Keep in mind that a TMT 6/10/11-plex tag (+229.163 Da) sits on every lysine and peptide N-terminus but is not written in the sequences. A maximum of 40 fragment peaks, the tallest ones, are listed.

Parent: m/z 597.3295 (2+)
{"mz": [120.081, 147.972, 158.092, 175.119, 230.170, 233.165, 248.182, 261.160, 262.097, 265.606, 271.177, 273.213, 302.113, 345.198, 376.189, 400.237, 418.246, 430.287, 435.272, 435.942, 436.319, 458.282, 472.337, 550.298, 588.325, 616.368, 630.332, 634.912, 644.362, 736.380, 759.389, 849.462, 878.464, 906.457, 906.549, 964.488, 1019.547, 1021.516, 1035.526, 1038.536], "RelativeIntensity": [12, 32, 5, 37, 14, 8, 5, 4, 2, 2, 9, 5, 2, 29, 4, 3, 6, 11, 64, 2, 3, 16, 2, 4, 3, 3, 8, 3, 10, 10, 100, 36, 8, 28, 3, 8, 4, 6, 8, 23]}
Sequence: DIWDFLR 99%
Molecular formula: C54[13C]4H85N12[15N]O14
Intensity explained: 79%
Bond coverage: 6 of 6
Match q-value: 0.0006
Protein match: FAD synthase (FLAD1, A0A8C0PMT6)
Protein positions: 427-433
Species: Canis lupus
Residues the ladder does not order: none
Assigned peaks: {"b4": 759.389, "y3": 435.272, "y1": 175.119, "y6": 849.462, "b1": 345.198, "b5": 906.457, "b2": 458.282, "whole tag": 230.170, "Imm-F": 120.081, "a2": 430.287, "b3": 644.362, "y5": 736.380, "y2-NH3": 271.177, "a5": 878.464, "internal FL-CO": 233.165, "y3-NH3": 418.246, "y1-NH3": 158.092, "y4": 550.298, "b6": 1019.547, "internal FL": 261.160, "internal DFL": 376.189, "a3": 616.368, "p-H2O²⁺": 588.325, "internal WD": 302.113}

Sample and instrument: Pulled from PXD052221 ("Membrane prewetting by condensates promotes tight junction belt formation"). In terms of species, the sample is from Canis lupus familiaris. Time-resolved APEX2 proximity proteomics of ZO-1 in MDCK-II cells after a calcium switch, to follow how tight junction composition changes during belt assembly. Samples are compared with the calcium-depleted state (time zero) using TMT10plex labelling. Experimental condition: strain: MDCK-II. Protease for the digest: trypsin. Data were collected on Orbitrap Fusion Lumos.